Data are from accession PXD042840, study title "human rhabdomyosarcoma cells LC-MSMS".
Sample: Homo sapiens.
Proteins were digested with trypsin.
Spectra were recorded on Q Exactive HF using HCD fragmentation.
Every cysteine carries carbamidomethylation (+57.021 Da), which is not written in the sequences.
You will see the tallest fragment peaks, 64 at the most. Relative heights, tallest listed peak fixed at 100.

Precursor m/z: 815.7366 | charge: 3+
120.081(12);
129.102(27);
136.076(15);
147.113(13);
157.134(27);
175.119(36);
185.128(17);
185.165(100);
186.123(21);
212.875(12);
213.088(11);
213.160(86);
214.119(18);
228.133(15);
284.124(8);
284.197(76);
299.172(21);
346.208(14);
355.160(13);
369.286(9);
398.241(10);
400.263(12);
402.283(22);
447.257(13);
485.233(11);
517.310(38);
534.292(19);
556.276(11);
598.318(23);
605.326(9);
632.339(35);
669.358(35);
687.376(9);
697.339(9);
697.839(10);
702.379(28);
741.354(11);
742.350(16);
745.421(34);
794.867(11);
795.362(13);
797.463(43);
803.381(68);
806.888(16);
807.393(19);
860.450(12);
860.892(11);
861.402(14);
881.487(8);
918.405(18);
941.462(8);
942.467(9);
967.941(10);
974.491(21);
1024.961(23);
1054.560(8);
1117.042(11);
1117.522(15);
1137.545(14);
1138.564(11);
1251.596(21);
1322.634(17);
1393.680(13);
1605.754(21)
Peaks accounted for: 175.119 y1, 402.283 y3, 517.310 y4, 632.339 y5, 745.421 y6, 860.450 y7, 974.491 y8, 1137.545 y9, 1251.596 y10, 1322.634 y11, 1393.680 y12, 697.339 y12++, 1605.754 y14, 803.381 y14++, 860.892 y15++, 918.405 y16++, 967.941 y17++, 1024.961 y18++, 213.160 b2, 284.197 b3, 794.867 y14-NH3++, 185.165 a2, 157.134 int IA-CO, 185.128 int IA, 186.123 int NV-CO, 213.088 int DP, 214.119 int NV, 228.133 int IN, 284.124 int PDA, 299.172 int AIN, 355.160 int PDAA, 398.241 int AINV, 136.076 imm(Y), 697.839 y12++ M+1, 795.362 y14-NH3++ M+1
Best hit: VIAINVDDPDAANYNDIN[Deamidated]DVKR, firm
PTMs: deamidation on N18 | Molecular formula: C104H165N29O39 | Calculated mass: 2444.1819 Da | Intensity explained: 67% | Bonds covered: 18 of 21 | Protein match: Inorganic pyrophosphatase (PPA1, Q15181) | Location: 156-177 | Observed mass: 2444.188 Da | Stretches of unproven order: V1-I2, P9-D10, V20-K21